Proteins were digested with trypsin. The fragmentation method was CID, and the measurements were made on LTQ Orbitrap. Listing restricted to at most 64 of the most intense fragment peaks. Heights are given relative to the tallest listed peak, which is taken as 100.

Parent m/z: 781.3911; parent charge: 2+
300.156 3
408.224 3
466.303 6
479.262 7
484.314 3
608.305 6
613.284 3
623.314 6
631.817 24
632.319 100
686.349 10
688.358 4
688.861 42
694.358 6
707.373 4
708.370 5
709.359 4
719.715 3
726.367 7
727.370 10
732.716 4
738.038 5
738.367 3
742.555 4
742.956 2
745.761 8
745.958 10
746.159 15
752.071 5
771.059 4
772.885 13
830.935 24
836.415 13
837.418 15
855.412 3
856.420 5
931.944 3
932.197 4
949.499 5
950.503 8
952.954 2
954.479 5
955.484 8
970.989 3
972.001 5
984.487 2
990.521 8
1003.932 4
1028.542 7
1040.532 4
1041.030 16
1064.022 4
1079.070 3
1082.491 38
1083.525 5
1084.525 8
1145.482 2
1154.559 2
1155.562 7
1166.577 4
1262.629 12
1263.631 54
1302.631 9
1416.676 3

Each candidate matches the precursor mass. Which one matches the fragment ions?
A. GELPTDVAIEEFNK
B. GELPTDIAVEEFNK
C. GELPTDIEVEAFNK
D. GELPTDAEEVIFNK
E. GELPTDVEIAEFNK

Option C. b and y ions matched: 8 for A, 10 for B, 16 for C, 8 for D and 10 for E.

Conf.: confident
Explained peaks: 300.156 [b3]; 408.224 [y3]; 479.262 [y4]; 608.305 [y5]; 613.284 [b6]; 631.817 [y11++]; 688.358 [y12++]; 707.373 [y6]; 726.367 [b7]; 772.885 [prec-NH3++]; 836.415 [y7]; 855.412 [b8]; 949.499 [y8]; 954.479 [b9]; 1083.525 [b10]; 1154.559 [b11]; 1262.629 [y11]